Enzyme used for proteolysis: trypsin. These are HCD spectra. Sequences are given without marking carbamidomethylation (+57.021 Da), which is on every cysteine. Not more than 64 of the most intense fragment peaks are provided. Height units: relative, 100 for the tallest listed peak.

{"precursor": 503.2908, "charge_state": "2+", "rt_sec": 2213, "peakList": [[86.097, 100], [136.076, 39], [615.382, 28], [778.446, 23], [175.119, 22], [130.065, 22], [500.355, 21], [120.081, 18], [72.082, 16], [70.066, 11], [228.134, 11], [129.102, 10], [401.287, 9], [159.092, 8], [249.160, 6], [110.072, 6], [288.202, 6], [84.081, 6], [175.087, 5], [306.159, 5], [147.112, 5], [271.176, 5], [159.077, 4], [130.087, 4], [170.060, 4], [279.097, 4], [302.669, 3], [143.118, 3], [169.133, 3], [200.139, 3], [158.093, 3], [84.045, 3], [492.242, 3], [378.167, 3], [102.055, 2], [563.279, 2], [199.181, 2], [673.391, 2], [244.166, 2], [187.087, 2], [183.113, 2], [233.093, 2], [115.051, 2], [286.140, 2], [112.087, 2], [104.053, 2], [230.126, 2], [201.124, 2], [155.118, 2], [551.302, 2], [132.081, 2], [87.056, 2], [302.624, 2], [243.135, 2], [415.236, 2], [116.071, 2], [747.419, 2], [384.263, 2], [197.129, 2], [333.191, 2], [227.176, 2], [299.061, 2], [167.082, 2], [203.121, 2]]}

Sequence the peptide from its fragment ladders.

The precursor's neutral mass is 1004.567 Da, given m/z 503.2908 and charge 2+.

The y series goes from the C-terminus, and its starting value is water plus a proton (19.018):
y1 175.119: +156.101 = R
y2 288.202: +113.083 = L/I
y3 401.287: +113.085 = L/I
y4 500.355: +99.068 = V
y5 615.382: +115.027 = D
y6 778.446: +163.064 = Y
Gap between the last y ion and the whole peptide (MH+): 227.13 = a gap that could be A + R, or L/I + N, or Q + V

b series | from N-terminus | start H+ (1.007):
b 115.051: +114.044 = perhaps N, or G + G
b 228.134: +113.083 = L/I

What the steps support is <114.044>LYDVLLR; they leave the rest open. L stands for leucine or isoleucine, which have the same mass.

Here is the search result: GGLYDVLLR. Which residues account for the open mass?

114.044 = GG (calculated 114.043)
Whole peptide: calculated 1004.565 Da, measured 1004.567.

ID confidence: 0.99
Explained peaks:
- V immonium, 72.082
- L/I immonium, 86.097
- a2, 87.056
- R-NH3 immonium, 112.087
- b2, 115.051
- Y immonium, 136.076
- y1-NH3, 158.093
- y1, 175.119
- internal LL-CO, 199.181
- a3, 200.139
- internal LL, 227.176
- b3, 228.134
- y2-NH3, 271.176
- internal YD, 279.097
- y2, 288.202
- internal YDV, 378.167
- y3-NH3, 384.263
- y3, 401.287
- y4, 500.355
- y5, 615.382
- y6, 778.446